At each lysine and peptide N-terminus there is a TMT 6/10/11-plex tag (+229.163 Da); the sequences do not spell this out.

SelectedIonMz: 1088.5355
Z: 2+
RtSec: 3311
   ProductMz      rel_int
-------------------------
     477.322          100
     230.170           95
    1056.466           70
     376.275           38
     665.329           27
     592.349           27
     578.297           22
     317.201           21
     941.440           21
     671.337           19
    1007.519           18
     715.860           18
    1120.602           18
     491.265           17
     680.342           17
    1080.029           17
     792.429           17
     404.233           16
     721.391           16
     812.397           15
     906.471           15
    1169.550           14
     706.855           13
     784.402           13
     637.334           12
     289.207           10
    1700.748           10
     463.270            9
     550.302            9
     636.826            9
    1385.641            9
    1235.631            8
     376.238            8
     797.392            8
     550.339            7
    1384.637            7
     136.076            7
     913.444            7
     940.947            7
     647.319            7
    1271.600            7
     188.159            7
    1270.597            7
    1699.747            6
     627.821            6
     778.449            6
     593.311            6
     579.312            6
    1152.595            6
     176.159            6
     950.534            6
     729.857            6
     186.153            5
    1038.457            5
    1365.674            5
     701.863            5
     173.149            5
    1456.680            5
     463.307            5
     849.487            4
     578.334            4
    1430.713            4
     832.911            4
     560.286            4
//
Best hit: SSSSSFEDLTNAEDTK
Certainty: 99%
Competing matches: -
Molecular formula: C85[13C]8H148N20[15N]2O37; Precursor error: -0.9 ppm; Explained intensity: 78%; Bonds covered: 15 of 15; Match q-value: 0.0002; From protein: peptidylprolyl isomerase (zda, Q7K3D4); Protein's organism: Drosophila melanogaster; Precursor neutral mass: 2175.056 Da; Order not shown by the fragments: none
Assignments:
- 230.170: cleaved tag
- 289.207: a1
- 317.201: b1
- 376.238: a2
- 376.275: y1
- 404.233: b2
- 463.270: a3
- 477.322: y2
- 491.265: b3
- 550.302: a4
- 560.286: b4-18
- 578.297: b4
- 592.349: y3
- 637.334: a5
- 647.319: b5-18
- 665.329: b5
- 721.391: y4
- 784.402: a6
- 792.429: y5
- 812.397: b6
- 906.471: y6
- 913.444: a7
- 941.440: b7
- 1007.519: y7
- 1038.457: b8-18
- 1056.466: b8
- 1080.029: precursor-17(2+)
- 1120.602: y8
- 1169.550: b9
- 1235.631: y9
- 1270.597: b10
- 1271.600: b10 13C
- 1384.637: b11
- 1385.641: b11 13C
- 1699.747: b14
- 1700.748: b14 13C

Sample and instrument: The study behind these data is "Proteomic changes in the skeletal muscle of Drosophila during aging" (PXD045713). Sample from Drosophila melanogaster. Conditions of this sample: run type: fraction series; strain: w1118; material: thorax (skeletal muscle), male; mixed conditions: age 1 week and 8 weeks; fraction: 1. enzyme=trypsin. The fragmentation method was HCD, and the measurements were made on Orbitrap Fusion.